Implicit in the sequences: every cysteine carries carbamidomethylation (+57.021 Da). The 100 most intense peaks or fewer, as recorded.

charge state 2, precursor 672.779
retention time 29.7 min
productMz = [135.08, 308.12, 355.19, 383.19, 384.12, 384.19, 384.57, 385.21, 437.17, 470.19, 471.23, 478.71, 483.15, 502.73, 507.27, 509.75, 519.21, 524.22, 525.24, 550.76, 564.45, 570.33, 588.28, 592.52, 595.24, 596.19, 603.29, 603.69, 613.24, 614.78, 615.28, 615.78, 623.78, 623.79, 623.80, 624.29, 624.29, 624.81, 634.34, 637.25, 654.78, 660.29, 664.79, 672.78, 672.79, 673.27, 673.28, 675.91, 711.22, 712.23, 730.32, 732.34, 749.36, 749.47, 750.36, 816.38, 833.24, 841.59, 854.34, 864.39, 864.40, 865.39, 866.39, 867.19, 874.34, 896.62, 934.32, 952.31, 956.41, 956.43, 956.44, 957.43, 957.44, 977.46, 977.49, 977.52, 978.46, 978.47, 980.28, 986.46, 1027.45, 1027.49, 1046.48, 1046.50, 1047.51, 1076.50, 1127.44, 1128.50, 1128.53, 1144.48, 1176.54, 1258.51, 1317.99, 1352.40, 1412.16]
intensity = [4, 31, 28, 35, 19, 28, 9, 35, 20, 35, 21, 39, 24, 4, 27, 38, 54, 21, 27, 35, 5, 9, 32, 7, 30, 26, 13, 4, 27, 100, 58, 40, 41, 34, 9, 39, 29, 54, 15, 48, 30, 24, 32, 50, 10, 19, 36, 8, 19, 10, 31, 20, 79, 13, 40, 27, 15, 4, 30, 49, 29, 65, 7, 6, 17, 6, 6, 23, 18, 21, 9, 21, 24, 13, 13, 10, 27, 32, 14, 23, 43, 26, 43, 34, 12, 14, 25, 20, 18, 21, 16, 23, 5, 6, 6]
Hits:
* AES(ph)LDDQMLSR	very high, 99%
Molecular formula: C50H86N15O24PS
Theoretical neutral mass: 1343.5428 Da
Cleavages seen: 6 of 10
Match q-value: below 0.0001
Protein match: FYVE, RhoGEF and PH domain-containing protein 6 (FGD6, Q6ZV73)
Location: 719-729
Species: Homo sapiens
Residues the ladder does not order: Q7-R11
Assigned peaks: 383.19 b4-98, 588.28 y10-98^2, 596.19 b5, 613.24 b6-98, 623.79 p-98^2, 624.29 p-98^2+i, 634.34 y5, 637.25 y10^2, 672.78 p^2, 673.27 p^2+i, 673.28 p^2+i, 711.22 b6, 712.23 b6+i, 732.34 y6-17, 749.36 y6, 750.36 y6+i, 864.39 y7, 952.31 b8-18, 977.46 y8, 1046.50 y9-98, 1047.51 y9-98+i, 1127.44 y9-17, 1144.48 y9

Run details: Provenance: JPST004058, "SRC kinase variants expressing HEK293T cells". The sample derives from Homo sapiens. Sample details: strain: HEK293T; material: cell lysate; extract: TiO2 phosphopeptide enrichment. Proteolysis: trypsin.